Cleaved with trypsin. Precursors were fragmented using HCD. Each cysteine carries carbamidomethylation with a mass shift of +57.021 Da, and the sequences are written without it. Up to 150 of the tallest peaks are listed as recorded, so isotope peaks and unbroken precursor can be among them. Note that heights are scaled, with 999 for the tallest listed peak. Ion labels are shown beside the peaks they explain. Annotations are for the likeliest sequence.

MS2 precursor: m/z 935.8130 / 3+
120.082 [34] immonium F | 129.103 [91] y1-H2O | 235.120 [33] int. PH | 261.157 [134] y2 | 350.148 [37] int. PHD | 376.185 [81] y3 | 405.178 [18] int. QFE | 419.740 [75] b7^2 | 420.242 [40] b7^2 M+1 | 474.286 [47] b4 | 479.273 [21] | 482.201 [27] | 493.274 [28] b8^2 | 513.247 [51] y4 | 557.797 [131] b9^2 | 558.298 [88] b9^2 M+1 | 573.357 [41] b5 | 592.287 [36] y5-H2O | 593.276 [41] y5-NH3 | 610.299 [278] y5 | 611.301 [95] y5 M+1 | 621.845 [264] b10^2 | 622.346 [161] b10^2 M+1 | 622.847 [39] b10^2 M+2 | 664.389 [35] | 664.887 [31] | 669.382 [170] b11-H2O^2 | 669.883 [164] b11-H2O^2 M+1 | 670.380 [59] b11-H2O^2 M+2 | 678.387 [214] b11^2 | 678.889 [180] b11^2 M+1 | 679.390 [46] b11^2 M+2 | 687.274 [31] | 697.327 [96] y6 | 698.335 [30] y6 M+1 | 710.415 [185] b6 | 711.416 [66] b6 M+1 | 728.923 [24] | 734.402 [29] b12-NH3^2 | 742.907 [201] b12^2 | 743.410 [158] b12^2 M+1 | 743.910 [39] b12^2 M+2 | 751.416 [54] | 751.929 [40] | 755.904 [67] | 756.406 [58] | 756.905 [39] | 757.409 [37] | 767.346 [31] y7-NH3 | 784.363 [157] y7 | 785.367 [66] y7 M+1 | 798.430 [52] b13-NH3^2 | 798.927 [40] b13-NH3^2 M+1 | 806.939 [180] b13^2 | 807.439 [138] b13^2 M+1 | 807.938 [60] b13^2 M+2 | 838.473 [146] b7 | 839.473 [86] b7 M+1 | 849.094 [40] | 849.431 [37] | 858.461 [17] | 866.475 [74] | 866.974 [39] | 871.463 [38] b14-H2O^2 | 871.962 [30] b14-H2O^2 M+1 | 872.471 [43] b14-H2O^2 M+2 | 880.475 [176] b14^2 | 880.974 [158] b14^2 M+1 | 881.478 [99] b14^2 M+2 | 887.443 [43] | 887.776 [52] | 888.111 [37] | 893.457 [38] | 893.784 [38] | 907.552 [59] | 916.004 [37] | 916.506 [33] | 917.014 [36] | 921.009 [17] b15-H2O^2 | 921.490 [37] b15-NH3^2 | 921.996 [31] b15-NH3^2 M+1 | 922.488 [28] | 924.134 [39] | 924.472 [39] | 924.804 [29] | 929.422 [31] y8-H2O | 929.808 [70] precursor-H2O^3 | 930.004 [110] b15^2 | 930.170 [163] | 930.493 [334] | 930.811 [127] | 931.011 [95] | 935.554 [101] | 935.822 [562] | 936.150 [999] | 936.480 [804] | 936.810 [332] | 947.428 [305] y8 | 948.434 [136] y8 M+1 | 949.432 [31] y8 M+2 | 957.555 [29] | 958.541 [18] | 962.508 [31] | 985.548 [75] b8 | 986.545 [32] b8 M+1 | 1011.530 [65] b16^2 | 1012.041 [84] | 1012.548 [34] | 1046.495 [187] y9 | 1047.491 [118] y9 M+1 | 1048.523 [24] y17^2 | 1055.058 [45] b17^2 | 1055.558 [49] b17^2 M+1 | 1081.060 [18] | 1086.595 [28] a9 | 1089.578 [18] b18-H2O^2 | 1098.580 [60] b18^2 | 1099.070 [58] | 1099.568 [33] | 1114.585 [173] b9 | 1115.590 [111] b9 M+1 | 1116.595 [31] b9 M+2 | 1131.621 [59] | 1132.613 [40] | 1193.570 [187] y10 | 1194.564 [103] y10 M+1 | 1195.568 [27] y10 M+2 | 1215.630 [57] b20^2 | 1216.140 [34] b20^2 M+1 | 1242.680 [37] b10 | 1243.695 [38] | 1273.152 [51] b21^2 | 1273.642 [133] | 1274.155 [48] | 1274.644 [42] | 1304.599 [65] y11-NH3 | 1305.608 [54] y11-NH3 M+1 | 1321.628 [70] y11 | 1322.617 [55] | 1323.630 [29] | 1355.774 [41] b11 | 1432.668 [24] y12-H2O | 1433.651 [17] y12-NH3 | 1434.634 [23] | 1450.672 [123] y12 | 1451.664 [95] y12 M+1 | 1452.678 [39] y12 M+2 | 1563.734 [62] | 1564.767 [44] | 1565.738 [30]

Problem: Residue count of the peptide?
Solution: 23 residues long.

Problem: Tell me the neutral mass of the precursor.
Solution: 2804.417 Da, which is the difference m/z − 1.00728 multiplied by 3.

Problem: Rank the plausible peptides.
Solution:
#1 GIFRVHQFEKIEQFVYSSPHDNK 99%